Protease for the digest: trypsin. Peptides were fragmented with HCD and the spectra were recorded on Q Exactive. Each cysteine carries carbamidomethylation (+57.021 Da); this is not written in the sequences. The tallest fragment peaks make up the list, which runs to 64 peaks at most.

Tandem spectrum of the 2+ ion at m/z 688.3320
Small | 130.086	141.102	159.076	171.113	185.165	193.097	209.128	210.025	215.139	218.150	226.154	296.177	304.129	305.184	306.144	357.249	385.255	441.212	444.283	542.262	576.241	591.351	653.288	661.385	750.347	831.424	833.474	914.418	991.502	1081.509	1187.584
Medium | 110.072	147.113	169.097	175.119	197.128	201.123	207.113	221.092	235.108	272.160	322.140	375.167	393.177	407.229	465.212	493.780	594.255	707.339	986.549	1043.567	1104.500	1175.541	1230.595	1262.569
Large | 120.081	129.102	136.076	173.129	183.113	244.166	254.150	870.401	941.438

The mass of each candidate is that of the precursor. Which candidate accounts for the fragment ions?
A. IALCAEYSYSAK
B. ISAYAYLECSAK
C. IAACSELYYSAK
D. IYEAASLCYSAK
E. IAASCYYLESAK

Selected: B, ISAYAYLECSAK. Totals of matched b and y ions: 4 for A, 13 for B, 4 for C, 4 for D and 4 for E.

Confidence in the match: very strong, 99%
Explained peaks: 147.113 y1; 218.150 y2; 305.184 y3; 465.212 y4; 594.255 y5; 707.339 y6; 870.401 y7; 941.438 y8; 1104.500 y9; 1175.541 y10; 1262.569 y11; 201.123 b2; 272.160 b3; 129.102 y1-H2O; 130.086 y1-NH3; 576.241 y5-H2O; 183.113 b2-H2O; 254.150 b3-H2O; 173.129 a2; 244.166 a3; 159.076 int. SA; 207.113 int. AY-CO; 235.108 int. AY; 304.129 int. SAY-H2O; 306.144 int. AYA; 322.140 int. SAY; 393.177 int. SAYA; 136.076 immonium Y